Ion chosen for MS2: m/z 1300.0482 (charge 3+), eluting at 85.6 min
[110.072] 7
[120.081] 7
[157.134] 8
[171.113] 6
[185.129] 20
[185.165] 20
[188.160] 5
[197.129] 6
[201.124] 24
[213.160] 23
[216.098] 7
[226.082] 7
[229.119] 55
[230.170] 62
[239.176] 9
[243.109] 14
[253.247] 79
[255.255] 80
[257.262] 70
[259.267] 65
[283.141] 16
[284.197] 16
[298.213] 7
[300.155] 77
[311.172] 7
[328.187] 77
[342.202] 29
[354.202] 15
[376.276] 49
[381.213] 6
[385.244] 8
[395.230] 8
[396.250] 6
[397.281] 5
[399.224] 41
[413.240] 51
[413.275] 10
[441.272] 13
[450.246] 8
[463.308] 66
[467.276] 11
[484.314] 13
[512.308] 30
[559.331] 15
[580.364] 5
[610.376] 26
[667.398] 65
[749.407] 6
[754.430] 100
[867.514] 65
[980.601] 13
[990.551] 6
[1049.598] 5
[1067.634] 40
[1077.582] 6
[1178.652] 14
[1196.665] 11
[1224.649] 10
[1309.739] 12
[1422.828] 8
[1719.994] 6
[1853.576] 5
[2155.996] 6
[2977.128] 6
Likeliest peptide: VLDLAIPVNRPGQIQSFLLSGNQNQQSILSGFSK[+229.1629], uncertain or VLDLAIPVNRPGQLQSFLLSGNQNQQSILSGFSK[+229.1629], uncertain
Observed mass: 3897.123 Da
Peak labels for the leading candidate: immonium F (120.081); a_2 (185.165); b_2 (213.160); whole tag (230.170); PGQ internal (283.141); LAI internal (298.213); DLA internal (300.155); PVN internal (311.172); b_3 (328.187); LDL internal (342.202); y_1 (376.276); LDLA internal (413.240); a_4 (413.275); b_4 (441.272); y_2 (463.308); PVNR internal (467.276); a_5 (484.314); b_5 (512.308); y_3 (610.376); y_4 (667.398); y_5 (754.430); y_6 (867.514); y_7 (980.601); y_8 (1067.634); y_9-NH3 (1178.652)

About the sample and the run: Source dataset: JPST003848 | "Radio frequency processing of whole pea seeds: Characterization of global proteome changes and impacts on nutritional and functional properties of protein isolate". Organism(s): Lathyrus oleraceus subsp. oleraceus. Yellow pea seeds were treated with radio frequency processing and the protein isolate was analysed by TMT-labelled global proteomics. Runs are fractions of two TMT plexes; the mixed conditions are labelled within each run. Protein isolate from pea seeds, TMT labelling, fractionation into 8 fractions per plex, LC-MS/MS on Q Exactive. Recorded for this sample: material: seed protein isolate. Protein digestion was performed with trypsin. Tandem mass spectra were obtained on Q Exactive.